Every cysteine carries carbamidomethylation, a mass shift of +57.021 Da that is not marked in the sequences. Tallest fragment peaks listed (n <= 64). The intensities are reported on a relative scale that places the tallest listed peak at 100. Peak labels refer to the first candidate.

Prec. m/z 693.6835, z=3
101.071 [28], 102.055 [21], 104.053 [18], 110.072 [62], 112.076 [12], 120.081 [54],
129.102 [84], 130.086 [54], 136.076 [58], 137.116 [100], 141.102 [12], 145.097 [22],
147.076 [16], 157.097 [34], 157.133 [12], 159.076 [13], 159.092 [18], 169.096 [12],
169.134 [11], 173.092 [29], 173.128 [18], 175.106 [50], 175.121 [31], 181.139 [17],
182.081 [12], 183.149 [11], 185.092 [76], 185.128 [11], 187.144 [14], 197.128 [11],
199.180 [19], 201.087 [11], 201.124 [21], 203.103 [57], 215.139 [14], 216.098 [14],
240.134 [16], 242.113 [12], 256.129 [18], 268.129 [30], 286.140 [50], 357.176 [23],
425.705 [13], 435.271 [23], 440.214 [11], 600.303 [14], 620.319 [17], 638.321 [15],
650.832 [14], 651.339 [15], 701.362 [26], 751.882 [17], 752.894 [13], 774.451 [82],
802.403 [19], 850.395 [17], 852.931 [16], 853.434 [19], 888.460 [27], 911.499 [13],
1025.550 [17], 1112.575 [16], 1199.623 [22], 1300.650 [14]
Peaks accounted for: imm E 102.06; imm H 110.07; imm F 120.08; internal-TA-CO 145.10; internal-TA 173.09; a2 175.11; y1 175.12; b2-H2O 185.09; b2 203.10; b3-H2O 286.14; b4-H2O 357.18; y3 435.27; y11 2+ 600.30; y12 2+ 650.83; y12 2+ M+1 651.34; y13 2+ 701.36; y14 2+ 751.88; y6 774.45; y15 2+ 802.40; y16 2+ 852.93; y16 2+ M+1 853.43; y17 2+ 888.46; y7 911.50; y9 1025.55; y10 1112.58; y11 1199.62; y12 1300.65
ID: TTTATTTTTSSGGHPLEFLR 0.99
Modifications: none; Molecular formula: C88H143N25O33; Mass error: +0.3 ppm; Source protein: UV excision repair protein RAD23 homolog B (RAD23B, P54727); Location: 261-280; Species: Homo sapiens; Precursor neutral mass: 2078.029 Da; Residues whose order the peaks leave open: P15-E17, F18-L19

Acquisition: The sample was prepared from Homo sapiens. Sample details: strain: MCF-7; material: cell lysate; method: SILAC, Q Exactive; silac pair: MCF-7 vs MCF-7 control. The method of fragmentation was HCD.